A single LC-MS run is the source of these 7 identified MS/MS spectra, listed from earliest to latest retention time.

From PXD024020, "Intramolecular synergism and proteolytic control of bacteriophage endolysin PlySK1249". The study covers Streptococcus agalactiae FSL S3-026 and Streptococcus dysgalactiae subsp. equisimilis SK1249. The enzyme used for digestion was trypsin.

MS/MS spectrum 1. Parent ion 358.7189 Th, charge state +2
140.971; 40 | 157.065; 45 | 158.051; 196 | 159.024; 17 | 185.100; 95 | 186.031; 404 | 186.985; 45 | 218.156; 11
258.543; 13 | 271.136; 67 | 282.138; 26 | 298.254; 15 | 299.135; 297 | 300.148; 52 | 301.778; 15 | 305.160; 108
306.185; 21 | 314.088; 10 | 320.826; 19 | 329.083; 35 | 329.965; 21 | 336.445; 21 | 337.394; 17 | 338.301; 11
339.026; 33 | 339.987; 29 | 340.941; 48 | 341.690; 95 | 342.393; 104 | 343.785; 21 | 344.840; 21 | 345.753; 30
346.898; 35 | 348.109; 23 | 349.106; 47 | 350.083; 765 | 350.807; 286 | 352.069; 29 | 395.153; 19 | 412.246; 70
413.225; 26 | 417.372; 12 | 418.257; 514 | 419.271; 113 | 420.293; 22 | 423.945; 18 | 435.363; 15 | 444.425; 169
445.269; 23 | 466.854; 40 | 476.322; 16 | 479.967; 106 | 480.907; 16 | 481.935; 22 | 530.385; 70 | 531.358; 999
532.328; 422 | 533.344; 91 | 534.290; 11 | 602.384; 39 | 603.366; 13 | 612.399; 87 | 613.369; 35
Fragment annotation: 218.156 (y2) | 418.257 (y4) | 531.358 (y5) | 602.384 (y6) | 412.246 (b4) | 282.138 (b3-NH3)
Assignment: NALISAK
ID confidence: 85%
Close rivals: none
Chemical formula: C31H57N9O10

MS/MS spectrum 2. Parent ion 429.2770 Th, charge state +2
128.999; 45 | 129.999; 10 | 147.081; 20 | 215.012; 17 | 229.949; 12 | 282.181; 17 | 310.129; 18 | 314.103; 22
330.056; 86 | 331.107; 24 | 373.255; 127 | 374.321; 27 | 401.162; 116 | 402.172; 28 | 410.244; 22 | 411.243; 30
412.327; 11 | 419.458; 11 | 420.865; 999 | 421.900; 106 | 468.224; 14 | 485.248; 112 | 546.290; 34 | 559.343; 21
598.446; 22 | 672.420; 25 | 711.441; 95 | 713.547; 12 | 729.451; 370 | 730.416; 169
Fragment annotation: 559.343 (y5) | 672.420 (y6) | 729.451 (y7) | 711.441 (b7) | 282.181 (b3-NH3)
Assignment: KGIADILK
ID confidence: 90%
Close rivals: KGLADILK 10%
Chemical formula: C39H72N10O11

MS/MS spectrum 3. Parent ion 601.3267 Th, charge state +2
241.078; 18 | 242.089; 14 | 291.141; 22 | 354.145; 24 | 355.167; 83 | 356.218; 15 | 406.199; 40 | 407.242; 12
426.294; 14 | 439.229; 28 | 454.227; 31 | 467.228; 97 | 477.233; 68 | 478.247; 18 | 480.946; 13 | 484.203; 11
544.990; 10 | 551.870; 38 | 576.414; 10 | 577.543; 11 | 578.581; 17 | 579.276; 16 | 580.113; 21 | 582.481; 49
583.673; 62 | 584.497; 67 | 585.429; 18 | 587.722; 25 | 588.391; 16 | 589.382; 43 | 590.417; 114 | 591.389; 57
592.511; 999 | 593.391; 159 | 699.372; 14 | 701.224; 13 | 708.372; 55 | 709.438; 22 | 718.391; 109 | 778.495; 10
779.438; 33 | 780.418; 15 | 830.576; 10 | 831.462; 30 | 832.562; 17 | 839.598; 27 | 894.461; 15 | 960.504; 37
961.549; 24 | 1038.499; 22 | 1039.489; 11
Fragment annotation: 406.199 (y4) | 477.233 (y5) | 831.462 (y8) | 960.504 (y9) | 779.438 (b7-NH3) | 894.461 (b8-NH3)
Assignment: QIEIQLADGSK
ID confidence: 99%
Close rivals: none
Chemical formula: C51H88N14O19

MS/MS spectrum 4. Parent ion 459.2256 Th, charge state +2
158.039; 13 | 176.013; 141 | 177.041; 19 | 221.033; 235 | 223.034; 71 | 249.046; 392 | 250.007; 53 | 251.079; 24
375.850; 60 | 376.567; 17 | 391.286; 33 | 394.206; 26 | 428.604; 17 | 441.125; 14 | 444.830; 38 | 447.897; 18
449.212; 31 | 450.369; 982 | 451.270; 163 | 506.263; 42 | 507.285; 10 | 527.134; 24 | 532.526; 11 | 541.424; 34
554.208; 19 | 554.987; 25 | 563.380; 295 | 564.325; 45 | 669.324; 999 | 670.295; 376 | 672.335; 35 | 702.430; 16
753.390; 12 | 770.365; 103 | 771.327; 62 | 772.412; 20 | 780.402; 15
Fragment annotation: 506.263 (y4) | 669.324 (y5) | 770.365 (y6) | 771.327 (b6)
Assignment: FTYDMLK
ID confidence: 99%
Close rivals: none
Chemical formula: C43H64N8O12S

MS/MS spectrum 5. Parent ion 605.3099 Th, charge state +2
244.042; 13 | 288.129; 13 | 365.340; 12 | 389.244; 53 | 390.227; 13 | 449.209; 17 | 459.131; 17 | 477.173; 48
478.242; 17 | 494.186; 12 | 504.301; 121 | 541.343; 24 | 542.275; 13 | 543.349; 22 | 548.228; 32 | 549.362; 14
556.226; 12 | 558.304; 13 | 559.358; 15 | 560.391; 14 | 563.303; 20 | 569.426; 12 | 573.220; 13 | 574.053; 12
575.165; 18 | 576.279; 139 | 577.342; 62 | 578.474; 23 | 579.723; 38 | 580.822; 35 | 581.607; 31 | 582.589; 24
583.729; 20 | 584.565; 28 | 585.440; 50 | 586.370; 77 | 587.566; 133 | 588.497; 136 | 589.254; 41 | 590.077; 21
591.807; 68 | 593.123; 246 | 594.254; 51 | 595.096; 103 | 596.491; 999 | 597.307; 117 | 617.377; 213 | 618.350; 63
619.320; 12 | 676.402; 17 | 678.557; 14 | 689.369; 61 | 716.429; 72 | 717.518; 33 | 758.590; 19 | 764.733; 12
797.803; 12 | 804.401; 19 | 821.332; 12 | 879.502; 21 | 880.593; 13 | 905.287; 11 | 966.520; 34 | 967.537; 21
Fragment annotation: 389.244 (y3) | 617.377 (y5) | 716.429 (y6) | 879.502 (y7) | 966.520 (y8) | 494.186 (b4) | 477.173 (b4-NH3) | 967.537 (y8 M+1)
Assignment: QDSYVLDTLR
ID confidence: 90%
Close rivals: none
Chemical formula: C52H84N14O19

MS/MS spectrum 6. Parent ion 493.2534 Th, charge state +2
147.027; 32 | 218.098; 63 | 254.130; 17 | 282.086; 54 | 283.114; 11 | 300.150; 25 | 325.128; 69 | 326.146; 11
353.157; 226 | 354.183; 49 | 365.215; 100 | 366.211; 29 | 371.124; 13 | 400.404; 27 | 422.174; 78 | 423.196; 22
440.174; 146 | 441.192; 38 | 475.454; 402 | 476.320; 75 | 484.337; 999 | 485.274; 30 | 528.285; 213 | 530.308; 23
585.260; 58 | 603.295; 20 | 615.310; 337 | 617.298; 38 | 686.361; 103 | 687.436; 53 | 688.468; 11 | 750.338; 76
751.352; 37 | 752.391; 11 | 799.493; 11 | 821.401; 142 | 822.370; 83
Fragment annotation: 365.215 (y3) | 528.285 (y4) | 615.310 (y5) | 686.361 (y6) | 300.150 (b3) | 603.295 (b6-H2O) | 750.338 (b7-H2O) | 821.401 (b8-H2O) | 751.352 (b7-H2O M+1)
Assignment: EGLASYFAK
ID confidence: 99%
Close rivals: none
Chemical formula: C46H68N10O14

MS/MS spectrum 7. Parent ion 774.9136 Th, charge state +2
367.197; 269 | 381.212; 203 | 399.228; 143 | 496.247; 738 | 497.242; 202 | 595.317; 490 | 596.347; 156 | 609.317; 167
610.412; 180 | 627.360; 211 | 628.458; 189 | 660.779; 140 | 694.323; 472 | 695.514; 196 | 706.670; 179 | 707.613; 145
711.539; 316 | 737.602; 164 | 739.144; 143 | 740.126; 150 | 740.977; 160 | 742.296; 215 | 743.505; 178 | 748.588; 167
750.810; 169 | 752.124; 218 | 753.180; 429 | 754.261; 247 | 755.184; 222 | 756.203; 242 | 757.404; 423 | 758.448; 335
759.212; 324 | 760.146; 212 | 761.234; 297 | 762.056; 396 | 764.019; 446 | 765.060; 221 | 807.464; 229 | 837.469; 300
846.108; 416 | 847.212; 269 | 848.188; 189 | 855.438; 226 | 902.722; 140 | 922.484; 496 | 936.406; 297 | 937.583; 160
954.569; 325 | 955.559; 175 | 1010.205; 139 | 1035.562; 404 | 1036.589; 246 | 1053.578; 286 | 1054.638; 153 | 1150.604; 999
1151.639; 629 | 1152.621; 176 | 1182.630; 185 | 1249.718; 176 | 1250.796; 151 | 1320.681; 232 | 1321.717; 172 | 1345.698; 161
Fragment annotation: 367.197 (y3) | 496.247 (y4) | 595.317 (y5) | 807.464 (y7) | 922.484 (y8) | 1035.562 (y9) | 1150.604 (y10) | 1320.681 (y12) | 399.228 (b4) | 855.438 (b8) | 1053.578 (b10) | 1182.630 (b11) | 1345.698 (b12) | 381.212 (b4-H2O) | 609.317 (b6-H2O) | 837.469 (b8-H2O) | 497.242 (y4 M+1)
Assignment: EVAVDLDIVVEYGK
ID confidence: 99%
Close rivals: none
Chemical formula: C70H113N15O24